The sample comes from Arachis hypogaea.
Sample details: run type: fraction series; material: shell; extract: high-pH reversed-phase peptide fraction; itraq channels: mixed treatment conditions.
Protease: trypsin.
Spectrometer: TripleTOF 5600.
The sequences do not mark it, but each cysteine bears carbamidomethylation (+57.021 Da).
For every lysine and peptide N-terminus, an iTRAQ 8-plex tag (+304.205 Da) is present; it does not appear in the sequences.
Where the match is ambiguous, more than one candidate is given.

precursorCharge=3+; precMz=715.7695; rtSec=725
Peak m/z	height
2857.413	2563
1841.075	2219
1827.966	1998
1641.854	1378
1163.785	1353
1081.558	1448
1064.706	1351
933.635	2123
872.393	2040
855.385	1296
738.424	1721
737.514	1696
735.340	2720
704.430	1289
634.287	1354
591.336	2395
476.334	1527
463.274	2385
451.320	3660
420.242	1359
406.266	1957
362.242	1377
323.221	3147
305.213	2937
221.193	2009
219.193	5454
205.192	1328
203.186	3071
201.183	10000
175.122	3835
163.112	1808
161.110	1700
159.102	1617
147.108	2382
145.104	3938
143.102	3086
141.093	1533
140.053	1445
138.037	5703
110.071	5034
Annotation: 451.320 y1 +K, 738.424 y4 +GET, 1081.558 y7 +VED, 737.514 b1 +K, 1064.706 b4 +LTI, 1163.785 b5 +V, 704.430 b7++ +ED, 933.635 b3-H2O
First choice: KLTIVEDGETK
Confidence in the match: highly likely, 90%
Modified residues: only the fixed ones; Elemental formula: C74[13C]21H165N22[15N]3O29; Theoretical neutral mass: 2144.2821 Da; Precursor mass error: +2.1 ppm; Share of listed intensity explained: 14%; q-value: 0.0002; Observed mass: 2144.287 Da